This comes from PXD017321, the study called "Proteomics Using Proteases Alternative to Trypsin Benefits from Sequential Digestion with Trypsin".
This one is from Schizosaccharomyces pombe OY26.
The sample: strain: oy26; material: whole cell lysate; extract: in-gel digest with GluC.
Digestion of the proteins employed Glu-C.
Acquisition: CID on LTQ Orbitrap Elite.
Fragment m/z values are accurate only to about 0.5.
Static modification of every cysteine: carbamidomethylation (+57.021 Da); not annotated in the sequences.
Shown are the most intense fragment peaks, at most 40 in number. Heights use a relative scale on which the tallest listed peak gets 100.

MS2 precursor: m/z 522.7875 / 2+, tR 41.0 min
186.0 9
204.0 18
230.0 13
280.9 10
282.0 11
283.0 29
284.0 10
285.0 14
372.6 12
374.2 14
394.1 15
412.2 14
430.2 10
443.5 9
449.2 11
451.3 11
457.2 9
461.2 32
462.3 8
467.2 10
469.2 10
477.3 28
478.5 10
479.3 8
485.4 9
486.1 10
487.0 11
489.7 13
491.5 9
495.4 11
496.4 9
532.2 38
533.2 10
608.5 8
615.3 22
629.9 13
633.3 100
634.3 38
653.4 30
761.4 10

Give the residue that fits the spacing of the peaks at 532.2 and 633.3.
Measured gap 101.1 versus residue mass 101.0: a match to threonine (T).

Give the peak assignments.
204.0,y2
374.2,y4
461.2,y5
532.2,y6
633.3,y7
761.4,y8
467.2,y10²⁺
412.2,b4
186.0,y2-H2O
615.3,y7-H2O
394.1,b4-H2O
462.3,y5 M+1
533.2,y6 M+1
634.3,y7 M+1

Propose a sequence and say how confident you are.
[Gln->pyro-Glu]-QATKTASGLGK
Assignment confidence: 99%